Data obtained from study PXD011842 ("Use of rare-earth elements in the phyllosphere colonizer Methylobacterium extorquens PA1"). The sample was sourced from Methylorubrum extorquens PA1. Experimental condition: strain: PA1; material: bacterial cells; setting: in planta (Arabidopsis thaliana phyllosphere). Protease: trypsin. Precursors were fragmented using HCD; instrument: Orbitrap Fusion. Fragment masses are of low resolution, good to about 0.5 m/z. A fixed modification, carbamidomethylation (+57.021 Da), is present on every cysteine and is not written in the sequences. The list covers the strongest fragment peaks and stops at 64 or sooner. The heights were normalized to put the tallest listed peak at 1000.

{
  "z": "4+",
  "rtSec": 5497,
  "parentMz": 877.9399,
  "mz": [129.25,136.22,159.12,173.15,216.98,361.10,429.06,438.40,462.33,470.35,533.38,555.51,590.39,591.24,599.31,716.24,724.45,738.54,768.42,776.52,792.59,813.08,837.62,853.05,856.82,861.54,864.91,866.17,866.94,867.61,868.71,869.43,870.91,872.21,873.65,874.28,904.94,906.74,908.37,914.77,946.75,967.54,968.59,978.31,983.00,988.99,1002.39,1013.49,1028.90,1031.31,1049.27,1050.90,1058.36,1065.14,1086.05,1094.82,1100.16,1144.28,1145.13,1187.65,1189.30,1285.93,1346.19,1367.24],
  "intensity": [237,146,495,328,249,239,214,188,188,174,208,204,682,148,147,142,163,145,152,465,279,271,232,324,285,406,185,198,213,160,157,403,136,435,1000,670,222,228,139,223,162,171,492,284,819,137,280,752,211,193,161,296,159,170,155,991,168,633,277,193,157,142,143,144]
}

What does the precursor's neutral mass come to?
Result 3507.730 Da; calc: (m/z − 1.00728) × 4.

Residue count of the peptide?
The peptide is 32 residues long.

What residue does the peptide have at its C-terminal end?
Arginine, symbol R.

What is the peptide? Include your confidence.
AGRFENLSLTLVDHALATDYVSEETWGATSVR
Posterior probability: 99%

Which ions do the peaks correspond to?
prec-H2O++++	873.65
b20++	1094.82
b19++	1013.49
y6	590.39
b21++	1144.28
imm W	159.12
y7	776.52
b16++	869.43
b15++	813.08
b4++	216.98
y3	361.10
b2	129.25
b17++	904.94
y5	533.38
b22++	1187.65
b8++	438.40
y4	462.33
b18-H2O++	946.75
y6 13C	591.24
imm Y	136.22
b25++	1367.24

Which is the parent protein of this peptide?
Glycosyl transferase family 1 (BK022_06615, A0A1S1P7L8), residues 1136 to 1167 (shared; other genes: 1).

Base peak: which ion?
The signal at m/z 873.65 corresponds to prec-H2O++++, namely the whole peptide after loss of water.

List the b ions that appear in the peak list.
b2, b4, b8, b15, b16, b17, b19, b20, b21, b22 and b25.